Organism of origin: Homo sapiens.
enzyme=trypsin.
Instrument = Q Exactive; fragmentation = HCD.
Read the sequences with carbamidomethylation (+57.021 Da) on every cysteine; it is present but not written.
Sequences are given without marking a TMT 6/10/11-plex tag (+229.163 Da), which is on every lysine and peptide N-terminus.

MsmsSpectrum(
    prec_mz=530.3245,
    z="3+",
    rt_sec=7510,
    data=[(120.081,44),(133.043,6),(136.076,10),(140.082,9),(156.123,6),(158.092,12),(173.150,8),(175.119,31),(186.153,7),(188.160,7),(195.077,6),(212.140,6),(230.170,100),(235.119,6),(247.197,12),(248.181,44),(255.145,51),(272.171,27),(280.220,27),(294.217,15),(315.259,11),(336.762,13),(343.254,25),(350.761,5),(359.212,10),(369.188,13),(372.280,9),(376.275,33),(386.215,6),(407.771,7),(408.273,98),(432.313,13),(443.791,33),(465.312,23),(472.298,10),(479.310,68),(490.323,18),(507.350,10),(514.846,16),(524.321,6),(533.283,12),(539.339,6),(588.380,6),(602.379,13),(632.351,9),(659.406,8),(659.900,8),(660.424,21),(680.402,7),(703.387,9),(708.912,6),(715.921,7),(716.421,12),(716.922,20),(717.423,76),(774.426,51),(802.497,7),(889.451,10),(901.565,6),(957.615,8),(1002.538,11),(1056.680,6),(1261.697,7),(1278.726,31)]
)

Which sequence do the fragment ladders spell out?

Precursor record: m/z 530.3245 | charge 3+ | neutral mass 1587.952 Da.

y series, reading in from the C-terminus, initial value water plus a proton (19.018):
y1 175.119: +156.101 = R
y2 272.171: +97.052 = P
y3 386.215: +114.044 = N
y4 533.283: +147.068 = F
y5 632.351: +99.068 = V
y6 703.387: +71.036 = A
y7 774.426: +71.039 = A
y8 889.451: +115.025 = D
y9 1002.538: +113.087 = L/I
Subtract the last y ion from the whole peptide (MH+): 586.42 = K(+229.16) with the terminal +229.16

From the N-terminus, the b series, with one proton (1.007) as its origin:
b? 957.615: +956.608 = an open gap
b? 1056.680: +99.065 = V

Matched to KIDAAVFNPR, 1587.950 Da calc. These steps cannot tell L from I.

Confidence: 99%
Fragment ions: Imm-F (120.081), y1-NH3 (158.092), y1 (175.119), intact tag (230.170), y2-NH3 (255.145), y2 (272.171), b1^2 (294.217), b2^2 (350.761), y3-NH3 (369.188), y3 (386.215), b3^2 (408.273), b4^2 (443.791), b5^2 (479.310), parent-H2O^3 (524.321), y4 (533.283), b7^2 (602.379), y5 (632.351), b8^2 (659.406), y6 (703.387), y7 (774.426), y8 (889.451), b5 (957.615), y9 (1002.538), b6 (1056.680)